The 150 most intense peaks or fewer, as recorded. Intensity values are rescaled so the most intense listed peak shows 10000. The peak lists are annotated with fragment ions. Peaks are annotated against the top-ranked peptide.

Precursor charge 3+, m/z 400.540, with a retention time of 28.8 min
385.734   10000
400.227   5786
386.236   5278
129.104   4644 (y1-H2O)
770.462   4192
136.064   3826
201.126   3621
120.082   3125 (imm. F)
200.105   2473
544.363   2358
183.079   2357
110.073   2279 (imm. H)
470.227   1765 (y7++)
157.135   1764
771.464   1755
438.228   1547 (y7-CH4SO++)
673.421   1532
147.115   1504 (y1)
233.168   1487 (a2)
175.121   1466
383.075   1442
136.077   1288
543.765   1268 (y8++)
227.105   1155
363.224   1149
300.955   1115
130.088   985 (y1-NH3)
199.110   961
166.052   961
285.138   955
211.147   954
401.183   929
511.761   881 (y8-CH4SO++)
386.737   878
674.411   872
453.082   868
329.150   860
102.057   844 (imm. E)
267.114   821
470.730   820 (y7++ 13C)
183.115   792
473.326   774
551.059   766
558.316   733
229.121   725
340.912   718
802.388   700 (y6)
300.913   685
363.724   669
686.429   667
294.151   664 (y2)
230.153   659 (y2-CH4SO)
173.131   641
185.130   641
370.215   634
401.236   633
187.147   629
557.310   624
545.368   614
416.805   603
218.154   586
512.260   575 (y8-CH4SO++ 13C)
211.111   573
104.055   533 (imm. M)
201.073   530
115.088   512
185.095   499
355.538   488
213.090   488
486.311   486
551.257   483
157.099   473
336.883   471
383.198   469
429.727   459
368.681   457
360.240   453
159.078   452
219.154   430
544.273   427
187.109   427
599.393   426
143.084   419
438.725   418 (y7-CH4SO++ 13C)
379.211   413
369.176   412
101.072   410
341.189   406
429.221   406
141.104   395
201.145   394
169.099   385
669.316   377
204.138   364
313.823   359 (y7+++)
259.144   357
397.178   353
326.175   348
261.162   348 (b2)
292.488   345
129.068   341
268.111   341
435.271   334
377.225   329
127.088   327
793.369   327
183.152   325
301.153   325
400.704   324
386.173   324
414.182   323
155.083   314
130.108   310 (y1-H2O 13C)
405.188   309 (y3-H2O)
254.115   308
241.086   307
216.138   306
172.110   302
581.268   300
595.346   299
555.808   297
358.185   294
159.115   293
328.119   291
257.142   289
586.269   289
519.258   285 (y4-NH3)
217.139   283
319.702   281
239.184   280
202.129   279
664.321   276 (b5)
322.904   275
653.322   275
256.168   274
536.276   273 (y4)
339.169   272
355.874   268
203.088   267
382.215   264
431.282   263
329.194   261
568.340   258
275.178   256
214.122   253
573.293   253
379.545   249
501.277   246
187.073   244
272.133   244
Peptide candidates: {"LFHEHLEM[+15.9949]K": "confident, 99%"}
Formula: C54H82N14O15S; Cleavages seen: 6 of 8; Protein's organism: Leuconostoc gelidum; Stretches of unproven order: E4-H5, L6-E7

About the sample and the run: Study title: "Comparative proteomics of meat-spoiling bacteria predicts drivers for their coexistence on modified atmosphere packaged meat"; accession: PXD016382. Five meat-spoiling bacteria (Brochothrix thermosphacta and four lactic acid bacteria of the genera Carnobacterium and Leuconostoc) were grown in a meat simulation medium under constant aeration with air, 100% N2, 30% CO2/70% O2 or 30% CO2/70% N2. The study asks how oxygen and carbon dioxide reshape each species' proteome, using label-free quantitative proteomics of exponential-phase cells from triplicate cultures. Recorded for this sample: material: bacterial cells; medium: meat simulation medium; time: exponential growth phase. Proteolysis was carried out with trypsin. The peptide ions were fragmented by HCD; the mass spectrometer was Q Exactive HF-X.